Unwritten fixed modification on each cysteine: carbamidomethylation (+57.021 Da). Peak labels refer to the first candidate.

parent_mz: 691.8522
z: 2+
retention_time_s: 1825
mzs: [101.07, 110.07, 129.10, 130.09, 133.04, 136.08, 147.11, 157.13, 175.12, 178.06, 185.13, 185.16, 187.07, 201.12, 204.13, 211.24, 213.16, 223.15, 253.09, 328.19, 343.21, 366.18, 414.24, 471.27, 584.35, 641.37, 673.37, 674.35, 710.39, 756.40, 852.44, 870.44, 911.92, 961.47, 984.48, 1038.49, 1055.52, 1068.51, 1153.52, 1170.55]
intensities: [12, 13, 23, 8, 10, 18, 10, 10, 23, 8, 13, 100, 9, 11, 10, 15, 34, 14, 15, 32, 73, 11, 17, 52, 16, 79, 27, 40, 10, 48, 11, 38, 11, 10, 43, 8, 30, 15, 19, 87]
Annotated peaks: 185.16 [a2] | 1170.55 [y12] | 641.37 [y7] | 343.21 [y3] | 471.27 [y5] | 984.48 [y10] | 870.44 [y9] | 213.16 [b2] | 328.19 [b3] | 1055.52 [y11] | 175.12 [y1] | 1153.52 [y12-NH3] | 414.24 [y4] | 584.35 [y6] | 852.44 [y9-H2O] | 187.07 [internal N[+0.9840]A] | 1038.49 [y11-NH3]
Potential peptides:
1. LVN[+0.9840]ANDNGLGAPAR	95%
Modified residues: deamidation on N3; Chemical formula: C57H95N19O21; Monoisotopic mass: 1381.6950 Da; Protein: Acidic mammalian chitinase-like (LOC116307680, A0A6P8J1N3); Residues: 271-284; Observed mass: 1381.690 Da; Residues whose order the peaks leave open: L1-V2, D6-N7, P12-A13

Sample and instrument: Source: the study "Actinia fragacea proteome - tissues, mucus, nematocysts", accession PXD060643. Taxon: Actinia fragacea. SDT lysis with sonication (tissues homogenised), FASP with trypsin digestion, C18 desalting; nano-LC-MS/MS on PepMap C18 column, Q Exactive HF, positive mode, data-dependent top-15 acquisition. Sample details: material: nematocysts; extract: SDT buffer protein extract, trypsin digest. Peptides were generated by digestion with trypsin. The spectra were recorded on Q Exactive HF.